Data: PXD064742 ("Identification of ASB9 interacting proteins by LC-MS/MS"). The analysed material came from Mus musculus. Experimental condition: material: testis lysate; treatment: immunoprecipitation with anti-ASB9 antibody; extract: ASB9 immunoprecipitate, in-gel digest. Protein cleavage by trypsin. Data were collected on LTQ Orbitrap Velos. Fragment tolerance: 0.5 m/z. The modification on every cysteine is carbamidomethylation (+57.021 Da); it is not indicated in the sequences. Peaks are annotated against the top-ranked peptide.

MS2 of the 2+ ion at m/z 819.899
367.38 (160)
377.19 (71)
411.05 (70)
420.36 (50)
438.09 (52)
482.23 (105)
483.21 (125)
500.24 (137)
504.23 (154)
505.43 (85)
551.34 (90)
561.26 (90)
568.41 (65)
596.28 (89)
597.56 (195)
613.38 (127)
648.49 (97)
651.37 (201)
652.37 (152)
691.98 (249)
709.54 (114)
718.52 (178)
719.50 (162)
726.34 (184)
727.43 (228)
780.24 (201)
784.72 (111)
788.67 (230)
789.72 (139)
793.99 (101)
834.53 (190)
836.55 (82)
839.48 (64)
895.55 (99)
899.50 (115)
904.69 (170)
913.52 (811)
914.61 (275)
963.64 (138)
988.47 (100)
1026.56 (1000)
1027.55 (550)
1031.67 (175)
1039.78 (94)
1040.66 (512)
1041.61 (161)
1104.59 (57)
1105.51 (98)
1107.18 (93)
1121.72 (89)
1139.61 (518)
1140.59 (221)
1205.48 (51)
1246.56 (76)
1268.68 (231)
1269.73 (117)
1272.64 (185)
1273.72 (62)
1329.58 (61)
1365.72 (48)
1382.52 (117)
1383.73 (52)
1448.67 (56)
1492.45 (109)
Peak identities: 367.38 y_3 | 504.23 y_4 | 651.37 y_5 | 913.52 y_7 | 1026.56 y_8 | 1139.61 y_9 | 1268.68 y_10 | 691.98 y_11^2 | 727.43 y_12^2 | 784.72 y_13^2 | 500.24 b_5 | 613.38 b_6 | 726.34 b_7 | 988.47 b_9 | 1272.64 b_11 | 1329.58 b_12 | 1365.72 y_11-NH3 | 482.23 b_5-H2O | 483.21 b_5-NH3 | 596.28 b_6-NH3 | 914.61 y_7+i | 1027.55 y_8+i | 1140.59 y_9+i | 1269.73 y_10+i | 1273.72 b_11+i
Top candidate: ANANEILDFFHGYK
Conf.: firm
Other contenders: none in contention
Modified residues: none
Molecular formula: C76H107N19O22
Monoisotopic mass: 1637.7838 Da
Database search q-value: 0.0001
Taxon: Mus musculus
Precursor neutral mass: 1637.783 Da
Stretches of unproven order: D8-F9, Y13-K14